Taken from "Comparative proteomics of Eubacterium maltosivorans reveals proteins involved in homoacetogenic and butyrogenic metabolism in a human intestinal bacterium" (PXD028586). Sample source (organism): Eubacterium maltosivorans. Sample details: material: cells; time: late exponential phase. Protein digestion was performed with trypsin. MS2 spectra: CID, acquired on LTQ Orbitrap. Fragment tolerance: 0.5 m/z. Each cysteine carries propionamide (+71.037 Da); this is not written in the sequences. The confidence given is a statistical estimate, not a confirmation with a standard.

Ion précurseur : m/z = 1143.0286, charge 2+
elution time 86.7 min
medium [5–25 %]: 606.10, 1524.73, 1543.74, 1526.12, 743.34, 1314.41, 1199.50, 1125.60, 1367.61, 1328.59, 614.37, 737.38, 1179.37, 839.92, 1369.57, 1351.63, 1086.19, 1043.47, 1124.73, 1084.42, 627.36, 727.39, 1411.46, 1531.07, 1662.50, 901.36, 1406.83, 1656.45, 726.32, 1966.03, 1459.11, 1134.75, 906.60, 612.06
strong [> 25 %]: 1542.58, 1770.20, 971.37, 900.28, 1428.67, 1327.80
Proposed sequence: TAEDVNINTQDIAYMQETTK
Reliability: 0.99
Mods: none
Chemical formula: C95H153N25O38S
Monoisotopic mass: 2284.0529 Da
Intensity explained: 64%
Cleavages seen: 10 of 19
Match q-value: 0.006
Protein match: Glu/Leu/Phe/Val dehydrogenase (CPZ25_019405, A0A4P9CF56)
Neutral mass: 2284.043 Da
Termini: one end was not made by the enzyme
Order not shown by the fragments: T1-V5, N6-I7, Q16-K20
Peak annotations:
606.10 → y5
612.06 → b6-18
726.32 → b7-17
737.38 → y6
743.34 → b7
900.28 → y7
901.36 → y7 iso1
971.37 → y8
1084.42 → y9
1086.19 → b10
1199.50 → y10
1314.41 → b12
1327.80 → y11
1367.61 → b13-18
1428.67 → y12
1524.73 → y13-18
1542.58 → y13
1543.74 → y13 iso1
1770.20 → y15